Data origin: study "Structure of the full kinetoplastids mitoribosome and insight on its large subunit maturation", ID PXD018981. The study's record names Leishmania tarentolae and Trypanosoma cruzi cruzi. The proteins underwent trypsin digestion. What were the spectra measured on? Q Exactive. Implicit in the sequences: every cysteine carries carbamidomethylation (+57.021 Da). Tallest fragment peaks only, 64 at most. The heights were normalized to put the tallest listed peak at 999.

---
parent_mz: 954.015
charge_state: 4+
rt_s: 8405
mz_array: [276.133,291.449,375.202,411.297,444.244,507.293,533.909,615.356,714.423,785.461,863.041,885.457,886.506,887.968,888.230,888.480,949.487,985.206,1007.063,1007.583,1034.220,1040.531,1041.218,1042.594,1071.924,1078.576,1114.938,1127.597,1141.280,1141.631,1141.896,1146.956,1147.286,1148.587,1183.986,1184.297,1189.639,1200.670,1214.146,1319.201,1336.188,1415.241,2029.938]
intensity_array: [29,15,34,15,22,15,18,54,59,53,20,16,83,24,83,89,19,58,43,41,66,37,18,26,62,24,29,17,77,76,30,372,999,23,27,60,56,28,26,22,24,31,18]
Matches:
- VFQPELFGQTWRVPDRPLLFWGTGVTAVQQALR (prob. 0.90)
Modified residues: none; Elemental formula: C179H270N48O45; Monoisotopic mass: 3812.0315 Da; Bonds covered: 10 of 32; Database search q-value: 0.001; Neutral mass: 3812.031 Da; Order not fixed by the main ion series: V1-F2, P4-D15, R16-F20, G22-T23, G24-V25, Q29-R33
Ion assignments:
b3 375.202
y5 615.356
y6 714.423
y7 785.461
y8 886.506
y18^2 1007.063
y10 1042.594
y30^3 1146.956
y30^3 M+1 1147.286
y31^3 1189.639
y12 1200.670
b20^2 1214.146